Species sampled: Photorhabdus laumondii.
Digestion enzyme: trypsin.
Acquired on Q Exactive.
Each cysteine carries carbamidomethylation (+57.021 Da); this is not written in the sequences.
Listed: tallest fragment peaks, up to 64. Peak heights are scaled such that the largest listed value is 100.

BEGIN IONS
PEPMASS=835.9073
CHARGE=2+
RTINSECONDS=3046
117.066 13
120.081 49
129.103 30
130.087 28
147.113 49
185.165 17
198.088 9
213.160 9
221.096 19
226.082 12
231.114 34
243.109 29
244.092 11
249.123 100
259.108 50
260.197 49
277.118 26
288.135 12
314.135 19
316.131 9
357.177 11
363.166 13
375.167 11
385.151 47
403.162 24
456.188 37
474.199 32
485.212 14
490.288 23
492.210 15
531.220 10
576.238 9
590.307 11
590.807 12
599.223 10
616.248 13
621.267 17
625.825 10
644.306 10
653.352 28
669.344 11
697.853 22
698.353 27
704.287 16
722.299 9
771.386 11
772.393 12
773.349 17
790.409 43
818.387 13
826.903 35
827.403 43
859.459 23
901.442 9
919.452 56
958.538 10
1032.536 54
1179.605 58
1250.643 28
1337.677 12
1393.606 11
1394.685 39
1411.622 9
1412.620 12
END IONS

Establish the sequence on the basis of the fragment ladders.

Precursor neutral mass is 1669.800 Da (m/z 835.9073, charge state 2+).

y ions, from the C-terminus, starting at water plus a proton (19.018):
y1 147.113: +128.095 = K
y2 260.197: +113.084 = L/I
y4 490.288: +230.091 = a gap, perhaps E + T, or M + V
y5 653.352: +163.064 = Y
y6 790.409: +137.057 = H
y7 919.452: +129.043 = E
y8 1032.536: +113.084 = L/I
y9 1179.605: +147.069 = F
y10 1250.643: +71.038 = A
y11 1337.677: +87.034 = S
y12 1394.685: +57.008 = G
MH+ minus the last y ion: 276.12 = a gap, perhaps E + F

Reading from the N-terminal end, the b series starts at a proton (1.007):
b2 277.118: +276.111 = a gap, perhaps E + F
b? 492.210: +215.092 = a gap, perhaps N + T, or Q + S
b? 1411.622: +919.412 = a gap (residues unknown)
MH+ - H2O - last b ion: 241.17 = a gap, perhaps K + L/I

From these steps alone: [gap 276.111]GSAFLEHY[gap 230.091]LK. I and L are not distinguished.

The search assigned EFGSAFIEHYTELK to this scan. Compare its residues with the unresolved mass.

EF accounts for the 276.111 gap (calc. 276.111).
TE accounts for the 230.091 gap (calc. 230.090).
The peptide's calculated mass is 1669.799 Da.

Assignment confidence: high
Peak identities:
120.081 → immonium F
129.103 → y1-H2O
130.087 → y1-NH3
147.113 → y1
249.123 → a2
259.108 → b2-H2O
260.197 → y2
277.118 → b2
316.131 → b3-H2O
363.166 → FGSA internal
403.162 → b4-H2O
474.199 → b5-H2O
490.288 → y4
492.210 → b5
531.220 → EHYT internal
590.307 → y9²⁺
590.807 → y9²⁺ iso1
621.267 → b6-H2O
625.825 → y10²⁺
653.352 → y5
669.344 → y11²⁺
697.853 → y12²⁺
698.353 → y12²⁺ iso1
771.386 → y13²⁺
772.393 → y6-H2O
790.409 → y6
826.903 → parent-H2O²⁺
827.403 → parent-H2O²⁺ iso1
901.442 → y7-H2O
919.452 → y7
1032.536 → y8
1179.605 → y9
1250.643 → y10
1337.677 → y11
1393.606 → b12-H2O
1394.685 → y12
1411.622 → b12
1412.620 → b12 iso1